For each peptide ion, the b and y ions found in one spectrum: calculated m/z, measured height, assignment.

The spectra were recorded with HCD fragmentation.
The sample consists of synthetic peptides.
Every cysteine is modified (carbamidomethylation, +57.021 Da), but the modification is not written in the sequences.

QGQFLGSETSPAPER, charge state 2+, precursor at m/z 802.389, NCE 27
175.119(50) y1
186.087(60) b2
314.146(260) b3
401.214(250) y3
461.214(120) b4
472.251(30) y4
569.304(330) y5
572.286(20) y11++
574.298(110) b5
631.320(20) b6
645.820(30) y12++
656.336(200) y6
709.849(30) y13++
718.352(10) b7
757.384(220) y7
847.394(20) b8
886.427(130) y8
948.442(20) b9
973.458(180) y9
1030.480(1000) y10
1035.474(20) b10
1143.564(320) y11
1203.564(20) b12
1290.632(220) y12
1418.691(30) y13
1475.713(10) y14

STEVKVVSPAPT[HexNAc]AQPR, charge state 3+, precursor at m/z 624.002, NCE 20
189.087(150) b2
272.172(120) y2
400.230(30) y3
415.735(30) b8++
417.198(190) b4
436.727(870) y6++
464.261(520) b9++
471.267(40) y4
499.779(850) b10++
520.772(290) y8++
545.293(150) b5
564.288(220) y9++
644.361(230) b6
743.430(540) b7
776.938(60) y13++
830.462(610) b8
841.460(210) y14++
872.447(650) y6
998.552(1000) b10

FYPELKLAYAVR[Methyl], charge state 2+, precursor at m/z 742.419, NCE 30
189.135(60) y1
311.139(70) b2
417.763(20) y7++
474.305(60) y8++
522.303(60) y4
537.234(20) b4
538.827(20) y9++
587.353(1000) y10++
593.341(140) y5
668.885(100) y11++
706.425(220) y6
834.520(130) y7
947.604(120) y8
1076.646(50) y9
1173.699(280) y10

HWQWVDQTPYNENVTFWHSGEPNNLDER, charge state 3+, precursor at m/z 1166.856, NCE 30
175.119(290) y1
304.162(900) y2
324.146(1000) b2
452.204(290) b3
634.287(340) y11++
638.283(200) b4
727.326(110) y12++
737.352(250) b5
792.847(80) b12++
800.861(60) y13++
852.379(260) b6
857.411(920) y7
980.437(60) b7
1043.475(410) y9
1081.485(400) b8
1130.507(820) y10
1209.541(410) y20++
1260.065(110) y21++
1267.566(540) y11
1381.608(110) y23++
1453.646(230) y12
1701.762(70) y14

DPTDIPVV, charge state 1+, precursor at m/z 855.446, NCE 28
213.087(30) b2
217.155(20) y2
314.135(100) b3
314.207(420) y3
427.292(50) y4
429.162(1000) b4
542.246(670) b5
639.298(40) b6
738.367(30) b7

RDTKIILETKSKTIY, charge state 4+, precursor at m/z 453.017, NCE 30
182.081(600) y1
251.143(50) b4++
272.135(1000) b2
295.165(60) y2
307.685(200) b5++
364.227(130) b6++
370.221(30) y6++
373.183(140) b3
399.236(10) y10+++
420.745(240) y7++
429.254(30) b11+++
436.931(20) y11+++
471.952(40) b12+++
479.629(30) y12+++
485.290(100) b8++
501.278(450) b4
505.635(110) b13+++
513.312(350) y13+++
524.308(30) y4
535.814(10) b9++
541.808(230) y9++
543.330(150) b14+++
598.350(280) y10++
599.861(20) b10++
611.340(160) y5
614.362(120) b5
643.377(10) b11++
654.892(200) y11++
707.425(30) b12++
718.940(10) y12++
727.446(50) b6
739.435(50) y6
757.949(20) b13++
840.483(60) y7
969.525(50) y8
1082.609(40) y9

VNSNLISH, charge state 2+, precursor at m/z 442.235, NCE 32
156.077(890) y1
214.119(260) b2
243.109(1000) y2
301.151(40) b3
356.193(320) y3
415.194(20) b4
469.277(170) y4
528.278(10) b5
583.320(90) y5
670.352(310) y6
728.394(40) b7
784.395(230) y7

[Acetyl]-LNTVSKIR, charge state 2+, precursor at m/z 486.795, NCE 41
175.119(490) y1
252.169(10) y4++
270.145(240) b2
288.203(140) y2
301.703(30) y5++
352.227(50) y6++
371.193(60) b3
409.248(10) y7++
416.298(150) y3
503.330(1000) y4
602.398(700) y5
703.446(390) y6
817.489(380) y7

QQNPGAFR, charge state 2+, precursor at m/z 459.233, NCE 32
175.119(130) y1
257.124(70) b2
274.153(290) y5++
322.187(110) y2
371.167(20) b3
393.224(120) y3
547.299(1000) y5
661.342(600) y6
789.400(60) y7

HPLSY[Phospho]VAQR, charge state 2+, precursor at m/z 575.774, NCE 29
175.119(170) y1
235.119(660) b2
303.178(20) y2
374.215(20) y3
458.718(20) y7++
507.244(1000) y8++
716.313(70) y5
803.345(400) y6
848.370(20) b7
916.429(740) y7
976.429(20) b8
1013.482(640) y8

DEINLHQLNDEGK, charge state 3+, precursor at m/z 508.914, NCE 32
147.113(110) y1
204.134(350) y2
245.077(760) b2
333.177(220) y3
358.161(20) b3
448.204(100) y4
470.728(690) y8++
472.204(30) b4
527.270(280) y9++
562.247(210) y5
584.291(730) y10++
585.288(40) b5
640.833(1000) y11++
675.331(260) y6
803.389(300) y7
850.405(20) b7
940.448(280) y8
1053.532(70) y9
1077.532(50) b9
1167.575(10) y10

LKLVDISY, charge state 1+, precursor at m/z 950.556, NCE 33
182.081(30) y1
242.186(640) b2
269.113(190) y2
355.270(530) b3
382.197(40) y3
454.339(400) b4
569.366(1000) b5
596.293(40) y5
682.450(600) b6
709.377(30) y6
769.482(190) b7
837.472(70) y7

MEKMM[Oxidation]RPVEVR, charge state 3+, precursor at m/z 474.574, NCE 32
175.119(354) y1
261.090(292) b2
274.187(1000) y2
300.179(42) y5++
378.230(83) y6++
389.185(42) b3
403.230(62) y3
412.185(42) b6++
451.747(188) y7++
502.298(21) y4
517.268(562) y8++
520.226(42) b4
574.767(42) b9++
581.315(896) y9++
599.351(333) y5
645.836(750) y10++